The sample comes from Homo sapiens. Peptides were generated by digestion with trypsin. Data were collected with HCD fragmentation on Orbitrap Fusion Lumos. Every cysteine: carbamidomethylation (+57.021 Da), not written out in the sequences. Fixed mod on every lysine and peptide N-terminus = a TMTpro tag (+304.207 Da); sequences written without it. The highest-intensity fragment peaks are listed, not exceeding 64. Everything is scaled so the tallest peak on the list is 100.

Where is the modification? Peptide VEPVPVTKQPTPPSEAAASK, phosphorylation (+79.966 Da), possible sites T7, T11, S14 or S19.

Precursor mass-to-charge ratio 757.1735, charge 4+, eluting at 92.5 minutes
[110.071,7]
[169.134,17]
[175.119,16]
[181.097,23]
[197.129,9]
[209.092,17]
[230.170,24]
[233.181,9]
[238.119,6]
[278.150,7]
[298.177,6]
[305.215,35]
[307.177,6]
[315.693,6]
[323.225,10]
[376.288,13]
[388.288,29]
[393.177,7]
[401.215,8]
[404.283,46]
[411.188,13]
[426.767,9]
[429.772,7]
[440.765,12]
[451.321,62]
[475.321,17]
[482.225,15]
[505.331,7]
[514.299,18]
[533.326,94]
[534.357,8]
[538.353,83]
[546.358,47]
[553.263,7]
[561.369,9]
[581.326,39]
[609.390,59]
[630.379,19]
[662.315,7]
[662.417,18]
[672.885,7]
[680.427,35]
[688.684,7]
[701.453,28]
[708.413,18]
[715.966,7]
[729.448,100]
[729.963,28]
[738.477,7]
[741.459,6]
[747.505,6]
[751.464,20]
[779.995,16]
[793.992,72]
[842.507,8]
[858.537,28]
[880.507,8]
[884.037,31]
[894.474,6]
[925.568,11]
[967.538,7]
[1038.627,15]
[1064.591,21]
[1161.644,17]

The modification sits at T11, so the peptide is VEPVPVTKQPT[Phospho]PPSEAAASK. When tested against y9++ at 581.326, y7 at 967.538 and y9 at 1161.644, the placement at T11 holds and the placement at S14 does not. The assignment to T11 agrees with b8++ at 729.963 and b9++ at 793.992, while the assignment to T7 does not. The assignment to T11 agrees with y2 at 538.353, y9++ at 581.326 and y3 at 609.390, while the assignment to S19 does not.

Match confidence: confident, 99%
Ion assignments:
169.13: PV-CO internal
197.13: PV internal
298.18: PVT internal
305.22: cleaved tag
376.29: a1
404.28: b1
411.19: PPSE internal
451.32: y1
482.23: PPSEA internal
505.33: a2
533.33: b2
534.36: TK internal
538.35: y2
553.26: PPSEAA internal
561.37: KQ internal
581.33: y9++
609.39: y3
630.38: b3
662.42: y4-H2O
680.43: y4
701.45: a4
729.45: b4
729.96: b8++
751.46: y5
793.99: b9++
858.54: PVTKQ internal
880.51: y6
884.04: b11-H3PO4++
925.57: b6
967.54: y7
1064.59: y8
1161.64: y9